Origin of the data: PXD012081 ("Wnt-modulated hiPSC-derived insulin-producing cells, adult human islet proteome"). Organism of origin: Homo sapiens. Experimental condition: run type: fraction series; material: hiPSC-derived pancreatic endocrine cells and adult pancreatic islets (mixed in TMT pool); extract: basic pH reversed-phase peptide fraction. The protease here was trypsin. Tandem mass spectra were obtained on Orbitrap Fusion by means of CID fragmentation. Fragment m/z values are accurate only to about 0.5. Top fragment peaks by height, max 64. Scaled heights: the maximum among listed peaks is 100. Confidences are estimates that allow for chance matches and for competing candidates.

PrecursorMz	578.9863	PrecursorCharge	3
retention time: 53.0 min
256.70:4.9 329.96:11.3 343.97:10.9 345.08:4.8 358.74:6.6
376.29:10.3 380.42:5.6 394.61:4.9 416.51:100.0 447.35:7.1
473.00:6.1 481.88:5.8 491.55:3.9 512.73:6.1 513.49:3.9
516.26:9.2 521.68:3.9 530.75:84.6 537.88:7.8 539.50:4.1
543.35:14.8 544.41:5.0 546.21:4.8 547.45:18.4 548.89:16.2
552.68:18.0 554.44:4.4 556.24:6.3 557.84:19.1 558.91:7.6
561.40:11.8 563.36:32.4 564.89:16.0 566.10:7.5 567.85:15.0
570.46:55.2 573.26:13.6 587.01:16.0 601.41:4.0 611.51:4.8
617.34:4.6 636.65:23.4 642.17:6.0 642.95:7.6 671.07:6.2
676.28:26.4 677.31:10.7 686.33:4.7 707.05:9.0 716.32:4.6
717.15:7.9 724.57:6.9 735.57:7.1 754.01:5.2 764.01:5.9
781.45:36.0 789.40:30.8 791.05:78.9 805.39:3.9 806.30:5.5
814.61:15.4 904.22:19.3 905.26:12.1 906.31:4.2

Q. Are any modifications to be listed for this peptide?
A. Yes, specifically a TMT 6/10/11-plex tag on the N-terminus, a TMT 6/10/11-plex tag on K1 and carbamidomethylation on C8.

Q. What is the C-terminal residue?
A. R (arginine).

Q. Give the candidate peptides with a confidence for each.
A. (tmt)-K(tmt)EDLDIVC(cam)ER - firm, 99%

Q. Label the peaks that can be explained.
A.
ion	m/z
b3 2+	416.51
b5 2+	530.75
y4	563.36
b6 2+ or b1	587.01
b7 2+	636.65
y5	676.28
y5 isotope	677.31
y6	791.05
y7	904.22
y7 isotope	905.26

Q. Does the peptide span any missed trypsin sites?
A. 1, namely after K1.

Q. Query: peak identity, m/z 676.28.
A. m/z 676.28 is identified as y5, representing the last 5 residues (IVCER), charge 1+.